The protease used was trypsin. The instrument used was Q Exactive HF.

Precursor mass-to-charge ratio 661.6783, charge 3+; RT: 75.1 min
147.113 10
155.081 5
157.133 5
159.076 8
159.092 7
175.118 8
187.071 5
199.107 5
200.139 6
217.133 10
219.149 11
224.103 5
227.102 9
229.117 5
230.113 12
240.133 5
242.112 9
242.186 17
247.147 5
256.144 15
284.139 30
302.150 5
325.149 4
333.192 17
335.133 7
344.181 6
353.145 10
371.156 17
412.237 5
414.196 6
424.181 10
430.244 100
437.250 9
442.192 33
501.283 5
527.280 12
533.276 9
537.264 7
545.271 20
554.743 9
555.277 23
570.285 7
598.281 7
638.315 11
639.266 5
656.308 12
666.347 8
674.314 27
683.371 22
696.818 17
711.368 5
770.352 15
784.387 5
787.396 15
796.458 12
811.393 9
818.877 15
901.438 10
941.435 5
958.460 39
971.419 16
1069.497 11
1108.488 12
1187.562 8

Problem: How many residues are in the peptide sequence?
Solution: The peptide has 18 residues.

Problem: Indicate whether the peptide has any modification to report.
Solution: No, there is none to report.

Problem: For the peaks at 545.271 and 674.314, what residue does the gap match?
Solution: The residue matching the gap of 129.043 is glutamate (E), residue mass 129.043.

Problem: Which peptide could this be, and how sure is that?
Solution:
1. LKPGSEAITQGNIEDPWK - confident

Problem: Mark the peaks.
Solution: y3 = 430.24 | y8 = 958.46 | internal-PGSEA = 442.19 | internal-PW = 284.14 | y5 = 674.31 | internal-PGSEAI = 555.28 | b7 = 683.37 | y4 = 545.27 | b2 = 242.19 | y2 = 333.19 | internal-PGSE = 371.16 | internal-PW-CO = 256.14 | y6 = 787.40 | internal-TQ = 230.11 | y5-H2O = 656.31 | b8 = 796.46 | y9-NH3 = 1069.50 | y1 = 147.11 | y7 = 901.44 | b11-NH3++ = 533.28 | internal-PGS = 242.11 | y10 = 1187.56 | b7-NH3 = 666.35 | immonium W = 159.09 | internal-GNIE = 414.20 | y3-H2O = 412.24 | internal-PG = 155.08 | y8-NH3 = 941.44 | b14-NH3++ = 711.37 | internal-PGS-H2O = 224.10

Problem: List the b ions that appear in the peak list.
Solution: b2, b7 and b8.